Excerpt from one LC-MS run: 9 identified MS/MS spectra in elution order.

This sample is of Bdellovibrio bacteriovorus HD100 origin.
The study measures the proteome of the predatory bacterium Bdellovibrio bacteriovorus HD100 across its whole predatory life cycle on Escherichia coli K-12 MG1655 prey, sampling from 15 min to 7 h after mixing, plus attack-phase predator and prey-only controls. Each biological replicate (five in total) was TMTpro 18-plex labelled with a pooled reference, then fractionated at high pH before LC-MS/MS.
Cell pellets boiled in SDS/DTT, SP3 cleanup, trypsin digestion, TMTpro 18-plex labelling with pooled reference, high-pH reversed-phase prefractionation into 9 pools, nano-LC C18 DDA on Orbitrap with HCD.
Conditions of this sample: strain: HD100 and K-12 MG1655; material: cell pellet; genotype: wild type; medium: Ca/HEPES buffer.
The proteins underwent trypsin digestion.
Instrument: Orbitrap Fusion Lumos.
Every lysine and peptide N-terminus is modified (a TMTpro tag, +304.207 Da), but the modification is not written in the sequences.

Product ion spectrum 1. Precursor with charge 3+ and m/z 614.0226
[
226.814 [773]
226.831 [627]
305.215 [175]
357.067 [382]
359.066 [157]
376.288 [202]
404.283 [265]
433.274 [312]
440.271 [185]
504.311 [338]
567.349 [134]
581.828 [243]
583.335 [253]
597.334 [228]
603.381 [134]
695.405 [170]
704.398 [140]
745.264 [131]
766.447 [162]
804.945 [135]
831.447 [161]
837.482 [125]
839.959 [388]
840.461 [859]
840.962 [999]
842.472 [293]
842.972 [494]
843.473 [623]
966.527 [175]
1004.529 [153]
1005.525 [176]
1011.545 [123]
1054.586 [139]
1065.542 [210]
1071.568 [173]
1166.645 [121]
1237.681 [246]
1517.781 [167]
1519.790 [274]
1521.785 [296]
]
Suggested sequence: QAVASAENSAKR
Chance of being right: 0.90
Share of listed intensity explained: 15% | Observed mass: 1839.046 Da | Residues whose order the peaks leave open: S5-E7, N8-R12
Annotation: cleaved tag = 305.215, b1 = 433.274, y5 2+ = 440.271, b2 = 504.311, b3 = 603.381, y11 2+ = 704.398, y8 = 1166.645, y9 = 1237.681

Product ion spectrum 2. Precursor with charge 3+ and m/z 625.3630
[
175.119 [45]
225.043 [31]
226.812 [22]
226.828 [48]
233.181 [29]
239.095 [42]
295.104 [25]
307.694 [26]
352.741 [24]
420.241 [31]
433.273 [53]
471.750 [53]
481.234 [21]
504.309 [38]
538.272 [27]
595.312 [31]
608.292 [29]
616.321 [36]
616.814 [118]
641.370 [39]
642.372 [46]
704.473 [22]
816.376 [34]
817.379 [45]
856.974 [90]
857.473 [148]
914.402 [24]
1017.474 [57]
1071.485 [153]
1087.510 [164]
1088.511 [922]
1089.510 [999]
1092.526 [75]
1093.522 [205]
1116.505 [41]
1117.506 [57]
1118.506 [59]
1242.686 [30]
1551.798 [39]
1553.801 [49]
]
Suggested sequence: DVITHGQDKPR
Chance of being right: 0.90
Share of listed intensity explained: 4% | Observed mass: 1873.067 Da | Residues whose order the peaks leave open: V2-I3, T4-D8, K9-P10
Annotation: y1 = 175.119, y3 2+ = 352.741, b1 = 420.241, y3 = 704.473, y8 = 1242.686

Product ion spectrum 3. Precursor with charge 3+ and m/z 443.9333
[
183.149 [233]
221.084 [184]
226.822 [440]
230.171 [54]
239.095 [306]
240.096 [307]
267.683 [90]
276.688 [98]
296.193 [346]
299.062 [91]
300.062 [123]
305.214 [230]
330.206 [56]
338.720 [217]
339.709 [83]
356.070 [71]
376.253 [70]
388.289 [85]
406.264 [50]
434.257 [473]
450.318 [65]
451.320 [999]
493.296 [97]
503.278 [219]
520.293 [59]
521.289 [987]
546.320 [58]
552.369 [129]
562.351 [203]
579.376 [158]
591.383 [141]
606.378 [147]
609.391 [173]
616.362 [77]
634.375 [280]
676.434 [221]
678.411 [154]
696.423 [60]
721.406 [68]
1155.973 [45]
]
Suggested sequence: ESLSGTK
Chance of being right: 0.99
Share of listed intensity explained: 62% | Observed mass: 1328.778 Da | Residues whose order the peaks leave open: none
Annotation: y2-H2O 2+ = 267.683, y2 2+ = 276.688, y3-H2O 2+ = 296.193, cleaved tag = 305.214, y4-H2O 2+ = 339.709, a1 = 406.264, b1 = 434.257, y1 = 451.320, a2 = 493.296, b2-H2O = 503.278, b2 = 521.289, y2 = 552.369, y3-H2O = 591.383, a3 = 606.378, y3 = 609.391, b3-H2O = 616.362, b3 = 634.375, y4-H2O = 678.411, y4 = 696.423, b4 = 721.406

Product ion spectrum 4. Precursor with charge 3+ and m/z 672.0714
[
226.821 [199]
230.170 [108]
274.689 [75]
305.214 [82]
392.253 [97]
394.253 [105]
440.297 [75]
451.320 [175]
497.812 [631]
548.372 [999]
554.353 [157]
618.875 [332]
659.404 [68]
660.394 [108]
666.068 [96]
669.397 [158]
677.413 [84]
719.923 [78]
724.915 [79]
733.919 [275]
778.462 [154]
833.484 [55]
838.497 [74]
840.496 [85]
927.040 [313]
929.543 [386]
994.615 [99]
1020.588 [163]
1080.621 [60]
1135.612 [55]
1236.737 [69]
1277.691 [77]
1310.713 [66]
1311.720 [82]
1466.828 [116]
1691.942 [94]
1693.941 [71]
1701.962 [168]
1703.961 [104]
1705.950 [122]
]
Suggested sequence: KAADLETEPK
Chance of being right: 0.99
Share of listed intensity explained: 65% | Observed mass: 2013.192 Da | Residues whose order the peaks leave open: none
Annotation: y2 2+ = 274.689, cleaved tag = 305.214, b3 2+ = 440.297, y1 = 451.320, b4 2+ = 497.812, y2 = 548.372, b5 2+ = 554.353, b6 2+ = 618.875, y3-H2O = 659.404, y3-NH3 = 660.394, precursor-H2O 3+ = 666.068, b7 2+ = 669.397, y3 = 677.413, b8-H2O 2+ = 724.915, b8 2+ = 733.919, y4 = 778.462, b4 = 994.615, y6 = 1020.588, y7 = 1135.612, b6 = 1236.737, y9 = 1277.691, b8 = 1466.828

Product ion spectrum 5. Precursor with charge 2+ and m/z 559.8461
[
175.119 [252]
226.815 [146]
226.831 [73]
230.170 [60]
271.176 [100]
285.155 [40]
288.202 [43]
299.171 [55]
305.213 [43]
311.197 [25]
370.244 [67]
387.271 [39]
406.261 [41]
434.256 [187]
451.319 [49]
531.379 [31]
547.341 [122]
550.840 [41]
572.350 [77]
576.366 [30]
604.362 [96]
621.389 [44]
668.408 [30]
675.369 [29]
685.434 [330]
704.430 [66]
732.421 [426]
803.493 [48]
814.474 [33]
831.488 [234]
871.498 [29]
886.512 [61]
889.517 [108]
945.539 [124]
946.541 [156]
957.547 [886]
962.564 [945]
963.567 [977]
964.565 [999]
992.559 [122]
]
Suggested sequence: EIGQVLR
Chance of being right: 0.99
Share of listed intensity explained: 33% | Observed mass: 1117.678 Da | Residues whose order the peaks leave open: none
Annotation: y1 = 175.119, y2-NH3 = 271.176, GQV internal = 285.155, y2 = 288.202, IGQ internal = 299.171, cleaved tag = 305.213, y3-NH3 = 370.244, y3 = 387.271, a1 = 406.261, b1 = 434.256, b2 = 547.341, precursor-H2O 2+ = 550.840, y5 = 572.350, a3 = 576.366, b3 = 604.362, y6-NH3 = 668.408, y6 = 685.434, a4 = 704.430, b4 = 732.421, a5 = 803.493, b5 = 831.488

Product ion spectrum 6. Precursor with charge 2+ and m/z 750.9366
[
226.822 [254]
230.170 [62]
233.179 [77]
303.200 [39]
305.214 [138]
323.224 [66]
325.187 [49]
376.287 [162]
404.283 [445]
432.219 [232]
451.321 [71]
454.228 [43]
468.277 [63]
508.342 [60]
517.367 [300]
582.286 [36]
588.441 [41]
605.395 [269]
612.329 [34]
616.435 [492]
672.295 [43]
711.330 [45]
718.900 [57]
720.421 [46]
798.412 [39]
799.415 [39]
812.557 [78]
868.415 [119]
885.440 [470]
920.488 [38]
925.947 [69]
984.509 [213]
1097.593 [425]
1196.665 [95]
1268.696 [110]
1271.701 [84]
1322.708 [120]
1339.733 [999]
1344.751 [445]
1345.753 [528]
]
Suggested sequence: VIVPVQEGAER
Chance of being right: 0.99
Share of listed intensity explained: 47% | Observed mass: 1499.859 Da | Residues whose order the peaks leave open: P4-V5, Q6-E7, G8-R11
Annotation: cleaved tag = 305.214, PVQ internal = 325.187, a1 = 376.287, b1 = 404.283, y4 = 432.219, PVQE internal = 454.228, b2 = 517.367, PVQEGA internal = 582.286, a3 = 588.441, b3 = 616.435, y6-NH3 = 672.295, b5 = 812.557, y8-NH3 = 868.415, y8 = 885.440, y9 = 984.509, y10 = 1097.593

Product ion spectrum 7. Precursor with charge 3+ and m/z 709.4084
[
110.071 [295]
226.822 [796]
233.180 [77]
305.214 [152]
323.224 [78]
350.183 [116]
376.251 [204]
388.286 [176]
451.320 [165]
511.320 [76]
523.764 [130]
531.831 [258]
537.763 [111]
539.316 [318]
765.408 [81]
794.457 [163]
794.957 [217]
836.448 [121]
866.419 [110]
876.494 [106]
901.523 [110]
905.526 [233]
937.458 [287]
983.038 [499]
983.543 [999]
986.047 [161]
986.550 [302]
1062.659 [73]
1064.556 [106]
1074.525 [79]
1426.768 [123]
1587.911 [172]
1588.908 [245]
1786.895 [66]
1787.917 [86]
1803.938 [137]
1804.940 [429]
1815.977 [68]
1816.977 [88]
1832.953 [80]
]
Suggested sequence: AYPEALDNVKLER
Chance of being right: 0.90
Share of listed intensity explained: 27% | Observed mass: 2125.203 Da | Residues whose order the peaks leave open: P3-E4, L6-D7, N8-R13
Annotation: cleaved tag = 305.214, b1 = 376.251, a2 = 511.320, y6 2+ = 531.831, b2 = 539.316, b4 = 765.408, y11 2+ = 794.457, y11 2+ 13C = 794.957, b5 = 836.448, y6 = 1062.659, b7 = 1064.556, y11 = 1587.911, y11 13C = 1588.908

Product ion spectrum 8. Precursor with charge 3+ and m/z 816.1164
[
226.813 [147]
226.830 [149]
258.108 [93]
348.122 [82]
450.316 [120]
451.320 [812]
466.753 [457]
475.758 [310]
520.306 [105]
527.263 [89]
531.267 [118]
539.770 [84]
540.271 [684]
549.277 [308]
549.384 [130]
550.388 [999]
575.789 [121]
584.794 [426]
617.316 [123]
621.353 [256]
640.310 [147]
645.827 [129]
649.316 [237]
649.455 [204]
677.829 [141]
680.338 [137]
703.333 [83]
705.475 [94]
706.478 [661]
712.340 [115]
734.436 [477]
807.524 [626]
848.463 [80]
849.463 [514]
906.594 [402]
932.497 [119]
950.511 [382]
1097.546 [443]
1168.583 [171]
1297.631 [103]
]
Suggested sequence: SQTLDTM(ox)AEGSVVTGVVK
Chance of being right: 0.99
Share of listed intensity explained: 59% | Observed mass: 2445.327 Da | Residues whose order the peaks leave open: S1-Q2, G10-V12
Annotation: AEG internal = 258.108, M(ox)AE internal = 348.122, y1 = 451.320, b2 = 520.306, y2 = 550.388, b3 = 621.353, y3 = 649.455, y4 = 706.478, b4 = 734.436, y5 = 807.524, b5 = 849.463, y6 = 906.594, b6-H2O = 932.497, b6 = 950.511, b7 = 1097.546, b8 = 1168.583, b9 = 1297.631

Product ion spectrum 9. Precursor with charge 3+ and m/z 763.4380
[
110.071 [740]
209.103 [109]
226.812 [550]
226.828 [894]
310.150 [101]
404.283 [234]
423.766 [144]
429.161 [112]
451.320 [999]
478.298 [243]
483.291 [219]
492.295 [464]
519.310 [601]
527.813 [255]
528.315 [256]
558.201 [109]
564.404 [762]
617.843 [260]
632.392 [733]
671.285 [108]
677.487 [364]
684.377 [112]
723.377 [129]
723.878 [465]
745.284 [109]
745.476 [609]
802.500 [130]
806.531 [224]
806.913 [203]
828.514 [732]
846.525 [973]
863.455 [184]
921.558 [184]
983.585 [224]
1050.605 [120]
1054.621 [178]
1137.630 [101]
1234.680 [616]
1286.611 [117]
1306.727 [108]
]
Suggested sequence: VDLITHAPSEDELLK
Chance of being right: 0.99
Share of listed intensity explained: 76% | Observed mass: 2287.292 Da | Residues whose order the peaks leave open: none
Annotation: immonium H = 110.071, HA internal = 209.103, THA internal = 310.150, b1 = 404.283, PSED internal = 429.161, y1 = 451.320, b6-H2O 2+ = 483.291, b6 2+ = 492.295, b2 = 519.310, b7 2+ = 527.813, b7 2+ 13C = 528.315, PSEDE internal = 558.201, y2 = 564.404, y8 2+ = 617.843, b3 = 632.392, PSEDEL internal = 671.285, y3 = 677.487, b10 2+ = 684.377, b4 = 745.476, y4 = 806.531, b5-H2O = 828.514, b5 = 846.525, y5 = 921.558, b6 = 983.585, y6 = 1050.605, b7 = 1054.621, y7 = 1137.630, y8 = 1234.680